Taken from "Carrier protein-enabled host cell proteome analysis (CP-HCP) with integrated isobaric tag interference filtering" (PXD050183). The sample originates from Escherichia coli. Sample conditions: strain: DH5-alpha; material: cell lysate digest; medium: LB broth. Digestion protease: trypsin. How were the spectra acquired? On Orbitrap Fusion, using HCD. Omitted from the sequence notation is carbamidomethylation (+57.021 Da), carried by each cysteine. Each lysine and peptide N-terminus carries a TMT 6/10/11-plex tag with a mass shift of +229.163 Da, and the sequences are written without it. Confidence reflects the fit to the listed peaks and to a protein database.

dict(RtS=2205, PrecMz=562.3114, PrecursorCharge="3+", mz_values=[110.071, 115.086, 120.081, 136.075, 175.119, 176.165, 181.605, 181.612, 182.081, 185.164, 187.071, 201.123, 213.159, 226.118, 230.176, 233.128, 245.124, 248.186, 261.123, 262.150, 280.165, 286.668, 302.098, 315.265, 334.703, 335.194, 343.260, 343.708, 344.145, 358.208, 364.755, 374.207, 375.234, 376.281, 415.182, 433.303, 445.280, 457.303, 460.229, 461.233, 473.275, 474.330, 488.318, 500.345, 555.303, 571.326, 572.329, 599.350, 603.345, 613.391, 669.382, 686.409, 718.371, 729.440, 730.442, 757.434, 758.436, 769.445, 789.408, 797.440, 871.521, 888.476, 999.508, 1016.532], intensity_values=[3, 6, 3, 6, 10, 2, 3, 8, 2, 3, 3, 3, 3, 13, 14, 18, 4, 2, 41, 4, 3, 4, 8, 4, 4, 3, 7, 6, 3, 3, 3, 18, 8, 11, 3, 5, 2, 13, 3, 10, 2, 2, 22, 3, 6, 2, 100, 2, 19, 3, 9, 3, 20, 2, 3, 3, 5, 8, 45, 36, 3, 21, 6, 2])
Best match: INDPQVADDILSR
Certainty: confident
Modifications: only the fixed ones; Formula: C69[13C]4H122N19[15N]O25; Precursor error: +7.7 ppm; Neutral mass: 1683.912 Da
Fragment ions:
572.329,b3
789.408,y7
797.440,b5
488.318,y4
888.476,y8
718.371,y6
603.345,y5
226.118,int. PQ
175.119,y1
669.382,b4
302.098,int. ADD
375.234,y3
999.508,y9-NH3
245.124,y2-NH3
262.150,y2
415.182,int. ADDI
201.123,int. LS
344.145,int. DDI
358.208,y3-NH3
187.071,int. AD
1016.532,y9